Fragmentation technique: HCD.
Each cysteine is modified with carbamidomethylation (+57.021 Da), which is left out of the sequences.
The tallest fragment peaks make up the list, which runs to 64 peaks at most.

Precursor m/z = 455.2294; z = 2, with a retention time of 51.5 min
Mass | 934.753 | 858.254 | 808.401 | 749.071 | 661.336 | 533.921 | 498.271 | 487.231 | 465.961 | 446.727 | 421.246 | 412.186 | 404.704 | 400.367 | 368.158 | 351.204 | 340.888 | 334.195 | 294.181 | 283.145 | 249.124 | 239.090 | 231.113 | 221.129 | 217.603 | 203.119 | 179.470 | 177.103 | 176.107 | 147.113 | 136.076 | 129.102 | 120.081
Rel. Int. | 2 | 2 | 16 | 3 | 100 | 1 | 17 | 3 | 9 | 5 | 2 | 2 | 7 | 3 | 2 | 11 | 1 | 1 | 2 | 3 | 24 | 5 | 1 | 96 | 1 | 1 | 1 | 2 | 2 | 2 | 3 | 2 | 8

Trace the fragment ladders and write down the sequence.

The neutral mass is 908.444 Da for the 2+ precursor at m/z 455.2294.

y series, C-terminal residue first, counted from water plus a proton (19.018):
y1 147.113: +128.095 = K
y2 294.181: +147.068 = F
y3 351.204: +57.023 = G
y4 498.271: +147.067 = F
y5 661.336: +163.065 = Y
y6 808.401: +147.065 = F
What remains between the final y ion and the whole peptide (MH+)? 101.05 = T

b series, N-terminal residue first, counted from a proton (1.007):
b2 249.124: +248.117 = a gap that could be F + T
b3 412.186: +163.062 = Y

Match: TFYFGFK, calculated mass 908.443 Da.

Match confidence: secure, 99%
Marked peaks: [(120.081, "imm. F"), (129.102, "y1-H2O"), (136.076, "imm. Y"), (147.113, "y1"), (221.129, "a2"), (231.113, "b2-H2O"), (249.124, "b2"), (294.181, "y2"), (351.204, "y3"), (368.158, "int. YFG"), (404.704, "y6^2"), (412.186, "b3"), (498.271, "y4"), (661.336, "y5"), (808.401, "y6")]